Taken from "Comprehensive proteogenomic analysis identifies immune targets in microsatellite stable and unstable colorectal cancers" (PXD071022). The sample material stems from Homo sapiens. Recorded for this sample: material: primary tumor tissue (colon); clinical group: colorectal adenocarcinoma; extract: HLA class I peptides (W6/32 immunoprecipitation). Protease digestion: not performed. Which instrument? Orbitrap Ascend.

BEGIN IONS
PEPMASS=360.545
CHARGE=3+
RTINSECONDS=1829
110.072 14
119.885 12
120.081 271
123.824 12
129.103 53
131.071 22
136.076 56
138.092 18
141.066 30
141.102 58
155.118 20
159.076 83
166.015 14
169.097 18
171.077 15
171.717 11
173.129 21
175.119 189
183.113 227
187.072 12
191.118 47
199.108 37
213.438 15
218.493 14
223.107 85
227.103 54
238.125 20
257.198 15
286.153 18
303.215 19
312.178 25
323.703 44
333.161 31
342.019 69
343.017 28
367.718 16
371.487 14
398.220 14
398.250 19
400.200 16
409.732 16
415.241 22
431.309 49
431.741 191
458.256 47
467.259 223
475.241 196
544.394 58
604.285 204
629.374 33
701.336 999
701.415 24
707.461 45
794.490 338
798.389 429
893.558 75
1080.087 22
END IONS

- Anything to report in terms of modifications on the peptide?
  No modifications to list.

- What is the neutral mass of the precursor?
  First m/z − 1.00728, then × 3: 1078.613 Da.

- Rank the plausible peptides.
  DAVSYIKKR - confident

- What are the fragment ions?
  y1 = 175.119, y2 = 303.215, y3 = 431.309, y4 = 544.394, y5 = 707.461, y6 = 794.490, y7 = 893.558, b2 = 187.072, a2 = 159.076, immonium Y = 136.076

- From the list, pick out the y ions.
  y1, y2, y3, y4, y5, y6 and y7.